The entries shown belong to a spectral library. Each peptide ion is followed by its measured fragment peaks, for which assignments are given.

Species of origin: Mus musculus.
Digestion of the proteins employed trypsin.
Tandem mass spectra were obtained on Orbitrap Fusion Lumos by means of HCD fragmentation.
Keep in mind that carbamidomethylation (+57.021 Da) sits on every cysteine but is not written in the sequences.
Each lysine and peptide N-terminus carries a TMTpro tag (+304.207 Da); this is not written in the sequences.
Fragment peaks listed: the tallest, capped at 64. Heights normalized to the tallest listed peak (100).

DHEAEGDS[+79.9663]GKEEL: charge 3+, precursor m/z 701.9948
110.071	7	imm. H
175.119	12	?
178.371	4	?
230.170	9	?
233.180	6	?
243.134	4	y2-H2O
265.156	11	?
272.172	8	?
279.154	29	b2(2+)
305.214	11	intact tag
329.678	13	?
331.209	4	?
343.675	53	b3(2+)
370.188	4	b4-H2O(2+)
379.194	34	b4(2+)
388.288	14	?
418.298	4	?
420.241	24	b1
429.717	5	?
443.715	19	b5(2+)
451.320	5	?
472.225	6	b6(2+)
508.262	3	?
516.300	6	?
529.305	6	a2
529.739	7	b7(2+)
539.610	6	?
548.300	4	?
557.300	24	b2
564.250	5	b8-H3PO4(2+)
582.624	5	?
597.806	6	?
605.817	5	?
606.319	100	?
619.636	4	?
625.638	4	?
652.859	46	?
653.373	35	?
658.353	4	a3
661.865	16	?
662.377	14	?
686.342	16	b3
693.816	6	?
736.409	4	?
757.379	9	b4
860.443	5	?
879.509	4	y5
886.421	7	b5
948.531	4	y6-H3PO4
989.484	4	?
1050.493	6	?
1051.493	12	?
1054.504	7	?
1056.511	11	?
1120.579	6	y8-H3PO4
1143.573	9	?
1147.591	4	?
1148.594	5	?
1149.596	7	?
1226.488	4	?
1242.512	7	?
1243.513	17	?
1246.523	9	?
1248.530	13	?
How sure: 99%